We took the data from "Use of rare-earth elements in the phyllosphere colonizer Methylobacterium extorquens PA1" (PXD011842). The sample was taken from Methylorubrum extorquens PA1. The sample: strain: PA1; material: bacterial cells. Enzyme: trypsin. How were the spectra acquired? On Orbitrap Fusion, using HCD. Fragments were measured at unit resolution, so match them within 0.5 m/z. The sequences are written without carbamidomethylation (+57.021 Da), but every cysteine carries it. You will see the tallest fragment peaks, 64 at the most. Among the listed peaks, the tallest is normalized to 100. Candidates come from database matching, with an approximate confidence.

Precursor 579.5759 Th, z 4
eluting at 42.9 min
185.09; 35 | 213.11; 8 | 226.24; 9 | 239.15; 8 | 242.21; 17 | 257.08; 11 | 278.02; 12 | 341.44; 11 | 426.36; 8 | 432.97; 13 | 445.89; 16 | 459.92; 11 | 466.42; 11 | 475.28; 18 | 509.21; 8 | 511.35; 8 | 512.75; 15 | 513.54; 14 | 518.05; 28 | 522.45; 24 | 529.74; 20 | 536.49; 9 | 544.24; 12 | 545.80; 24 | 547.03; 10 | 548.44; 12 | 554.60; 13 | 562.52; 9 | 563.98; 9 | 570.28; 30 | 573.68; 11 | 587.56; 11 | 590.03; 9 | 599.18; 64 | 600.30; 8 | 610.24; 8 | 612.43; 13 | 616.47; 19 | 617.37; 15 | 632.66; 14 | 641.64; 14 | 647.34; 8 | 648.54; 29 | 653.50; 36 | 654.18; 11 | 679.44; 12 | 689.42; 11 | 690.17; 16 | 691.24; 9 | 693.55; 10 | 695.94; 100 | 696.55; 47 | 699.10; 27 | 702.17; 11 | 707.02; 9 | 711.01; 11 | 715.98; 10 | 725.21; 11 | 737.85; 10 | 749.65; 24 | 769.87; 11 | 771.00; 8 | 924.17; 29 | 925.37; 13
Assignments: 570.28 -> y10++, 599.18 -> y11++ +G, 648.54 -> y12++ +V, 699.10 -> y13++ +T, 749.65 -> y14++ +T, 924.17 -> y17++ +GEY, 213.11 -> b2 +VL, 185.09 -> a2
Hits:
  VLQQGEYTTVGGRVPIKTNVR: 0.99
Monoisotopic mass: 2314.2757 Da
Mass error: -0.5 ppm
Share of listed intensity explained: 23%
Cleavages seen: 7 of 20
Protein's organism: Methylorubrum extorquens